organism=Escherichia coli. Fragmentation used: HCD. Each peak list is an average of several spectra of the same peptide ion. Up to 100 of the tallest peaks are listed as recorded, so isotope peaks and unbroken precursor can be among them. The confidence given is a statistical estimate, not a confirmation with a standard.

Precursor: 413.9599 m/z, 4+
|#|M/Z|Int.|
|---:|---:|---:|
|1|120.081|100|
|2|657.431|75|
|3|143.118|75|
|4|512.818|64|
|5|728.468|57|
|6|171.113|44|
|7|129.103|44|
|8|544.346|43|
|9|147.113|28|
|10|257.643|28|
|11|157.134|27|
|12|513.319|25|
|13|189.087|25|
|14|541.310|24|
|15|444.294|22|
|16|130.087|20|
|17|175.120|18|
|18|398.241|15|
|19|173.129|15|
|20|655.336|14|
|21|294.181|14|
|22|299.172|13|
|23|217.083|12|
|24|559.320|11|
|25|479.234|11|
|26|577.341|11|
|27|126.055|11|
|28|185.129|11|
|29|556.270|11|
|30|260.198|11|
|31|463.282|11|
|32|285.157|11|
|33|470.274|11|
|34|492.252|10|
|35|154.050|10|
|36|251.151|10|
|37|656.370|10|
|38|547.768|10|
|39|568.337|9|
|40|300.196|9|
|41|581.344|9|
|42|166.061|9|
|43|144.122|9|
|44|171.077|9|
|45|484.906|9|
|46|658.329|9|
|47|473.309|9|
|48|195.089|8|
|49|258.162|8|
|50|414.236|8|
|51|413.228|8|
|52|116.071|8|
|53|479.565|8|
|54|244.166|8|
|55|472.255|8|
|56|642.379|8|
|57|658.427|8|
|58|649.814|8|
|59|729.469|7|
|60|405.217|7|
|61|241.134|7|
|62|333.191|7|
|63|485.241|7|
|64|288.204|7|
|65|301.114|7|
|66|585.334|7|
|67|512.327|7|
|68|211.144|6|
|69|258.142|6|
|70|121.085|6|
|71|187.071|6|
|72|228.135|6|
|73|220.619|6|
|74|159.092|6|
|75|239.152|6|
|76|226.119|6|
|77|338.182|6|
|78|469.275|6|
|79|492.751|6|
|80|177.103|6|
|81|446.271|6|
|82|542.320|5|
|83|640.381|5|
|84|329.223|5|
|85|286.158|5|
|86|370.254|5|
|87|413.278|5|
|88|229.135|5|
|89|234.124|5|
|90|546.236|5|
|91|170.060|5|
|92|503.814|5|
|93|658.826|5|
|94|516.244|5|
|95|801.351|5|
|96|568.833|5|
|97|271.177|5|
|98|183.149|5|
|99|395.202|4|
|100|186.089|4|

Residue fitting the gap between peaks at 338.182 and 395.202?
The two peaks differ by 57.020; this matches glycine (G), residue mass 57.021.

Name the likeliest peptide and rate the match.
SIHGFQERFEQFK (confidence 99%)

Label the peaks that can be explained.
147.11 = y1 | 294.18 = y2 | 492.25 = y7++ | 658.33 = y10++ | 484.91 = y11+++ | 338.18 = b3 | 395.20 = b4 | 129.10 = y1-H2O | 130.09 = y1-NH3 | 405.22 = y3-NH3 | 547.77 = y8-NH3++ | 649.81 = y10-NH3++ | 173.13 = a2 | 120.08 = imm. F | 121.09 = imm. F M+1 | 485.24 = y11+++ M+1 | 492.75 = y7++ M+1 | 658.83 = y10++ M+1

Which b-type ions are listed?
b3 and b4.

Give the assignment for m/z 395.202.
Ion b4 is the peak at m/z 395.202: the first 4 residues (SIHG), charge 1+.

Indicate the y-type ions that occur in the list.
y1, y2, y7, y10 and y11.